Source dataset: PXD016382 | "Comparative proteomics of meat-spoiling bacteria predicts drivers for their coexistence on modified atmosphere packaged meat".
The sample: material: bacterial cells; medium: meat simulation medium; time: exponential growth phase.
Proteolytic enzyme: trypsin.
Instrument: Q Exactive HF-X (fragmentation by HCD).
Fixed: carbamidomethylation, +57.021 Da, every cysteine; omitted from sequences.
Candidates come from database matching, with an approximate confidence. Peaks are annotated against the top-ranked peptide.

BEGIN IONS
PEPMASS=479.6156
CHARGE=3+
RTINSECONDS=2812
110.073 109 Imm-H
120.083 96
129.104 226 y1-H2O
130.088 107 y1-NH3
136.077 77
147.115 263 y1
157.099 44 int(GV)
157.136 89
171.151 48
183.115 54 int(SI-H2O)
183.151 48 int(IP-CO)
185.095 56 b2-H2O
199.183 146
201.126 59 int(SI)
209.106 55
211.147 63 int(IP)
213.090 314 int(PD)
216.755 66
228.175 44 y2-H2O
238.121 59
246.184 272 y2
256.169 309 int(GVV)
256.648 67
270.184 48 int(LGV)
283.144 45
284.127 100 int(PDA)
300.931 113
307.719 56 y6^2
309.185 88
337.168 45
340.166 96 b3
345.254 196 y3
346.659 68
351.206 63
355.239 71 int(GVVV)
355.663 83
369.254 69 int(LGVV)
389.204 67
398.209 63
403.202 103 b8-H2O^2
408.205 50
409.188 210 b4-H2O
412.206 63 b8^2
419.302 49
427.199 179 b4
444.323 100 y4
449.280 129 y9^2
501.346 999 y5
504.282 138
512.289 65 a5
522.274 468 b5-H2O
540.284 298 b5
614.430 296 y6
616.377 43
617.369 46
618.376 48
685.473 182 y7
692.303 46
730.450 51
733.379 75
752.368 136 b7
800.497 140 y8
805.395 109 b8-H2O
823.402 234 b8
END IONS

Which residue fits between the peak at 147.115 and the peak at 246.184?
That is a gap of 99.069, so it matches valine (V) (residue mass 99.068).

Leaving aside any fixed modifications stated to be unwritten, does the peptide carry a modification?
None to report.

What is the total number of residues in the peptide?
Peptide length = 14 residues.

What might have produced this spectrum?
TTHSIPDALGVVVK
Posterior probability: 99%

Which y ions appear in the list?
y1, y2, y3, y4, y5, y6, y7, y8 and y9.

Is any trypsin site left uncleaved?
Missed sites: 0.

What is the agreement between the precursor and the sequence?
Expected m/z 479.6084; deviation +14.9 ppm.